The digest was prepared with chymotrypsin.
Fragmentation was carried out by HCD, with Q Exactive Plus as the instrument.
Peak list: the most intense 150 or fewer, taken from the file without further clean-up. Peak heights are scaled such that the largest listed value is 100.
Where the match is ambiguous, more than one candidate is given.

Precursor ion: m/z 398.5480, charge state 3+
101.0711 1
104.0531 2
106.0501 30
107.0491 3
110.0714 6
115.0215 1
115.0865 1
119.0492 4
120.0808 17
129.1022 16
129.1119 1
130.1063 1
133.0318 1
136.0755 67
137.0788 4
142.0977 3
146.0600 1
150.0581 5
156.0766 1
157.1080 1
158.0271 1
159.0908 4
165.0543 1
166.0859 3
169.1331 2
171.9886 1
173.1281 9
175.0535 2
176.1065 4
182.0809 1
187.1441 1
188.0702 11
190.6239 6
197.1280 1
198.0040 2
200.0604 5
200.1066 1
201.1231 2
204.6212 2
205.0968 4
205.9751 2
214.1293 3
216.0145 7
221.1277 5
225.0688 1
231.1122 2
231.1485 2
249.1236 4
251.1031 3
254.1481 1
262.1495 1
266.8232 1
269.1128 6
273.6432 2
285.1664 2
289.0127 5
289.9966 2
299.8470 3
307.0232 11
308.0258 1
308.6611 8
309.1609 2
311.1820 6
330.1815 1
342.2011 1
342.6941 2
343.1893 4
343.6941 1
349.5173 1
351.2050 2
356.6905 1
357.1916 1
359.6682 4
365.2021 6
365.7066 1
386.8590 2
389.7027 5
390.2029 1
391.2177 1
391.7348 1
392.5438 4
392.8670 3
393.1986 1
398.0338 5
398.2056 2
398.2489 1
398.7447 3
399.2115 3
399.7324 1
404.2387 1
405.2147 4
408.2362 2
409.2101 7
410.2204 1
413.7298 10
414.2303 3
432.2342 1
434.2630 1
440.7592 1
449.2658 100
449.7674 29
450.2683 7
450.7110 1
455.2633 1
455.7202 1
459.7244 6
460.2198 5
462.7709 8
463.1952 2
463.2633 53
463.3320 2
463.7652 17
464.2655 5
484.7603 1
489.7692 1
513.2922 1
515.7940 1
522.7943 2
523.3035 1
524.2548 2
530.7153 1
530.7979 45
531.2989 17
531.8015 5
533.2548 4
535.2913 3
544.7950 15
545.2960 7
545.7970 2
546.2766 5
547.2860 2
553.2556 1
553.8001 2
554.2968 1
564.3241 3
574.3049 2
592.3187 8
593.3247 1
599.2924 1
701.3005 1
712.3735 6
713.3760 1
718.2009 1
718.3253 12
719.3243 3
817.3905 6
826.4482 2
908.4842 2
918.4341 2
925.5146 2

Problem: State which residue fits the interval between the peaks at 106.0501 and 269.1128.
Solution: That is a gap of 163.0627, so it matches tyrosine (Y) (residue mass 163.0633).

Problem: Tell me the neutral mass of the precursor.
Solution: 1192.622 Da [(m/z − 1.00728) × 3].

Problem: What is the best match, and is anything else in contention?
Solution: STRDRIPVYS, confident, 99%

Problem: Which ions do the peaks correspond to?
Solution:
106.0501  y1
129.1119  Imm-R
136.0755  Imm-Y
137.0788  Imm-Y iso1
251.1031  y2-H2O
269.1128  y2
308.6611  b5++
309.1609  b5++ iso1
356.6905  b6-NH3++
365.2021  b6++
365.7066  b6++ iso1
392.5438  precursor-H2O+++
392.8670  precursor-NH3+++
393.1986  precursor-NH3+++ iso1
405.2147  b7-NH3++
413.7298  b7++
414.2303  b7++ iso1
463.2633  b8++
463.7652  b8++ iso1
464.2655  b8++ iso2
544.7950  b9++
545.2960  b9++ iso1
545.7970  b9++ iso2
553.8001  y9++
554.2968  y9++ iso1
599.2924  b5-NH3
712.3735  b6-NH3
713.3760  b6-NH3 iso1
826.4482  b7
908.4842  b8-NH3
925.5146  b8

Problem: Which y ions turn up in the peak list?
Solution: y1, y2 and y9.

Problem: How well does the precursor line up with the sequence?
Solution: The calculated m/z comes out at 398.5473, for an error of +1.8 ppm.

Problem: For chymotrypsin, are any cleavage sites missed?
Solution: Uncut after Y9; total 1.

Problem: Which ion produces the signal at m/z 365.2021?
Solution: At m/z 365.2021 the ion is b6++, which denotes the first 6 residues (STRDRI), charge 2+.